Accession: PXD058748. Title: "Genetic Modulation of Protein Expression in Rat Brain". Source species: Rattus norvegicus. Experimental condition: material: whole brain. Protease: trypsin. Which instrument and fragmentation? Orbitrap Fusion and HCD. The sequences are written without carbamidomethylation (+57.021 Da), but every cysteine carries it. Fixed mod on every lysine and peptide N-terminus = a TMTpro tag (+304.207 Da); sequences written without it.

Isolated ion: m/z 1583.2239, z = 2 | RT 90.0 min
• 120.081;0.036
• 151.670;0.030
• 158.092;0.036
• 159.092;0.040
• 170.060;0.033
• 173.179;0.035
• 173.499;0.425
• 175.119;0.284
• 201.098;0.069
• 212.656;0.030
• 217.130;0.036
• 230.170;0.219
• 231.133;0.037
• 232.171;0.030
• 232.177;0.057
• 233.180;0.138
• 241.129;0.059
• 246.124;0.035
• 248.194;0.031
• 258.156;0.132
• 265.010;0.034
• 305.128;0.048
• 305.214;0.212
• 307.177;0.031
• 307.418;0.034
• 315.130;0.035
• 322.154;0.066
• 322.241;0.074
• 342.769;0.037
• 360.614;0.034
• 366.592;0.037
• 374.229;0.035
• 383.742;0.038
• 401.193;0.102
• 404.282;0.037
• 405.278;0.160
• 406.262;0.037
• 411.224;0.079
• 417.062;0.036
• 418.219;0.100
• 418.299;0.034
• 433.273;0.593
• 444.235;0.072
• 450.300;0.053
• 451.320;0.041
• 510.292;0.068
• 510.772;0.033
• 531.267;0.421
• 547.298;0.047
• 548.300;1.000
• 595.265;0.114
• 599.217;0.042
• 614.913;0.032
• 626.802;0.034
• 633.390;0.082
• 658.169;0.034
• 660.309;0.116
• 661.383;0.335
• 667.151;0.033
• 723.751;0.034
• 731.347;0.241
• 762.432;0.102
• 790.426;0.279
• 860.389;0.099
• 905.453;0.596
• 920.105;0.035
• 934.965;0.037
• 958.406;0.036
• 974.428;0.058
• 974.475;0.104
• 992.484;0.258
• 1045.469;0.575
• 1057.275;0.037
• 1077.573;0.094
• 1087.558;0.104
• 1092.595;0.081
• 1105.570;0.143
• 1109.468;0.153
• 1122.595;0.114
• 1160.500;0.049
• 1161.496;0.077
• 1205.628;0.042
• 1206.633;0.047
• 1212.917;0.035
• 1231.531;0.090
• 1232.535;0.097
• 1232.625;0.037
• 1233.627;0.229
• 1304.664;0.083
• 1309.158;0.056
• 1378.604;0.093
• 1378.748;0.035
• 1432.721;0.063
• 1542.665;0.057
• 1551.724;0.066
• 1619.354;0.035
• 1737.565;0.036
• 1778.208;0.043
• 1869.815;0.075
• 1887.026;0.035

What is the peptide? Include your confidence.
1) QDLEDSLQAQQYFADANEAESWM[Oxidation]R - 99%

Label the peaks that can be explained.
[(120.081, "immonium F"), (158.092, "y1-NH3+"), (159.092, "immonium W"), (175.119, "y1+"), (258.156, "y2-CH4SO+"), (305.128, "y2-NH3+"), (305.214, "intact tag"), (315.130, "internal ANE"), (322.154, "y2+"), (405.278, "a1+"), (433.273, "b1+"), (444.235, "y3-CH4SO+"), (531.267, "b2-NH3+"), (548.300, "b2+"), (595.265, "y4+"), (633.390, "a3+"), (660.309, "y5-CH4SO+"), (661.383, "b3+"), (731.347, "y6-CH4SO+"), (762.432, "a4+"), (790.426, "b4+"), (860.389, "y7-CH4SO+"), (905.453, "b5+"), (958.406, "y16-NH3++"), (974.428, "y8-CH4SO+"), (974.475, "b6-H2O+"), (992.484, "b6+"), (1045.469, "y9-CH4SO+"), (1077.573, "a7+"), (1087.558, "b7-H2O+"), (1105.570, "b7+"), (1109.468, "y9+"), (1160.500, "y10-CH4SO+"), (1205.628, "a8+"), (1206.633, "a8+ iso1"), (1231.531, "y11-CH4SO+"), (1232.535, "y11-CH4SO+ iso1"), (1233.627, "b8+"), (1304.664, "b9+"), (1378.604, "y12-CH4SO+"), (1432.721, "b10+")]